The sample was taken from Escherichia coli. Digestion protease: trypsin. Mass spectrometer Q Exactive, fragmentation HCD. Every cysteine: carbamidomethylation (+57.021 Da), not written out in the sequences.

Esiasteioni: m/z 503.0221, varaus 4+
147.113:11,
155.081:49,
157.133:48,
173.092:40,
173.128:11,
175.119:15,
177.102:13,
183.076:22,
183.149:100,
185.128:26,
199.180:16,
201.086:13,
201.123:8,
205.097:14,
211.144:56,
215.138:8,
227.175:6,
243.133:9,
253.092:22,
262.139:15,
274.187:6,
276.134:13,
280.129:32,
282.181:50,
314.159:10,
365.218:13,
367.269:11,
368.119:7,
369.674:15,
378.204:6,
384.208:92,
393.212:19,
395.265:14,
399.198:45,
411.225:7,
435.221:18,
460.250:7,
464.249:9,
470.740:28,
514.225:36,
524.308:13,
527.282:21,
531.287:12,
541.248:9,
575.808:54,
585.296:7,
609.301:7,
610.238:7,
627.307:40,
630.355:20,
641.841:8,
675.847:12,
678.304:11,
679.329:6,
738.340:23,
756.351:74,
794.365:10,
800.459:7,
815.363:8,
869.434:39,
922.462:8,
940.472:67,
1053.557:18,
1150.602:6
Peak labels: y1 +R = 175.119, y4 +HND = 541.248, y5 +H = 678.304, y6 +H = 815.363, y9^2+ +IQL = 585.296, y10^2+ +L = 641.841, b2 +LL = 227.175, a2 = 199.180
Assignment: LLAGGTDVLIQLHHHNDR
Conf.: high, 90%
Formula: C87H141N29O26 | Monoisotopic mass: 2008.0603 Da | Matched intensity: 6% | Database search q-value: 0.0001 | Taxon: Escherichia coli | Observed mass: 2008.059 Da